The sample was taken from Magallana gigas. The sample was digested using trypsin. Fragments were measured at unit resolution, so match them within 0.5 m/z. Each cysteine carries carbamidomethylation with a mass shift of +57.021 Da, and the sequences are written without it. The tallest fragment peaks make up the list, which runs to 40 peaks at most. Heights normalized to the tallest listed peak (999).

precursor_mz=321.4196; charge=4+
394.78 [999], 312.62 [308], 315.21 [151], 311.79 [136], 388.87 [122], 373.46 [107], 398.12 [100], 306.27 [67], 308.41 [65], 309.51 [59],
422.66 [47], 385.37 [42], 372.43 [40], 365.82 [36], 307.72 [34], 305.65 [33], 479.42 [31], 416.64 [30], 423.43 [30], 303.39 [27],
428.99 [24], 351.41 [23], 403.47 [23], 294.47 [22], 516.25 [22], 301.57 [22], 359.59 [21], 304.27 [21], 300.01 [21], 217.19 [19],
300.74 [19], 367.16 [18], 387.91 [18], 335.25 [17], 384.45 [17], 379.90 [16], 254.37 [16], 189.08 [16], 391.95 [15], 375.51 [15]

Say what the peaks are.
| m/z | ion |
|---|---|
| 394.78 | y(10)^3+ |
| 315.21 | y(5)^2+ |
| 388.87 | y(10)-H2O^3+ or y(10)-NH3^3+ |
| 385.37 | y(3) |
| 479.42 | y(8)^2+ |
| 516.25 | y(4) |

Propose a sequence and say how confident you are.
TSHITNLMHTK
Reliability: 0.99

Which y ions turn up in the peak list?
y3, y4, y5, y8 and y10.

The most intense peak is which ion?
m/z 394.78 is labelled y(10)^3+, which refers to the last 10 residues (SHITNLMHTK), charge 3+.

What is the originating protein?
Sema domain-containing protein (A0A8W8LTF4), residues 1638 to 1648; the same sequence is also encoded elsewhere (other genes: 1).